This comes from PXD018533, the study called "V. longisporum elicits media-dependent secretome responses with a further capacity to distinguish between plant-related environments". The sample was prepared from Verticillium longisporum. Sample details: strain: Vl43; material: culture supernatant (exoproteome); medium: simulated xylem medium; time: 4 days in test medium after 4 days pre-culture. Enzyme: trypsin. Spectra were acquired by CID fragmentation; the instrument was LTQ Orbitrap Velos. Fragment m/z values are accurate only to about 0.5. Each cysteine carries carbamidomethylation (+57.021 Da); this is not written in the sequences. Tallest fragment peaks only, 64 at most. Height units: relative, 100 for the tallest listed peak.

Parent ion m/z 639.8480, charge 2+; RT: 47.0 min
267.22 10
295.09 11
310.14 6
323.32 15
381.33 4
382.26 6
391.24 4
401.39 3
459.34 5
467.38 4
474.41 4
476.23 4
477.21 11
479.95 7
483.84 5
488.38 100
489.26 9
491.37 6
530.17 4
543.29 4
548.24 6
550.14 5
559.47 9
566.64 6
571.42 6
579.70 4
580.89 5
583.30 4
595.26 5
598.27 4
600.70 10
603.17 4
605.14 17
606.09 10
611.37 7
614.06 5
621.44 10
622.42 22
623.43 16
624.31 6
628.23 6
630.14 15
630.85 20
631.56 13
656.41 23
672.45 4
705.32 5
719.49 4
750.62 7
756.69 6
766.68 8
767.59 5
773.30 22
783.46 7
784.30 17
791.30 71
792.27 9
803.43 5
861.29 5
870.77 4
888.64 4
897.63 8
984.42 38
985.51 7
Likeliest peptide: FFSIQPAPPKF 99%
Modifications: none | Formula: C65H91N13O14 | Share of listed intensity explained: 54% | Neutral mass: 1277.681 Da | Cleavage: one end was not made by the enzyme
Fragment matches:
267.22 10 a2
295.09 11 b2
310.14 6 unknown
323.32 15 unknown
381.33 4 unknown
382.26 6 b3
391.24 4 y3
401.39 3 unknown
459.34 5 unknown
467.38 4 a4
474.41 4 unknown
476.23 4 unknown
477.21 11 b4-H2O
479.95 7 unknown
483.84 5 unknown
488.38 100 y4
489.26 9 y4 M+1
491.37 6 unknown
530.17 4 unknown
543.29 4 unknown
548.24 6 unknown
550.14 5 unknown
559.47 9 y5
566.64 6 unknown
571.42 6 unknown
579.70 4 unknown
580.89 5 unknown
583.30 4 unknown
595.26 5 unknown
598.27 4 unknown
600.70 10 unknown
603.17 4 unknown
605.14 17 unknown
606.09 10 unknown
611.37 7 unknown
614.06 5 unknown
621.44 10 unknown
622.42 22 unknown
623.43 16 unknown
624.31 6 unknown
628.23 6 unknown
630.14 15 unknown
630.85 20 precursor-H2O++
631.56 13 unknown
656.41 23 y6
672.45 4 unknown
705.32 5 unknown
719.49 4 unknown
750.62 7 unknown
756.69 6 unknown
766.68 8 unknown
767.59 5 unknown
773.30 22 b7-H2O
783.46 7 unknown
784.30 17 y7
791.30 71 b7
792.27 9 b7 M+1
803.43 5 unknown
861.29 5 unknown
870.77 4 unknown
888.64 4 b8
897.63 8 y8
984.42 38 y9
985.51 7 unknown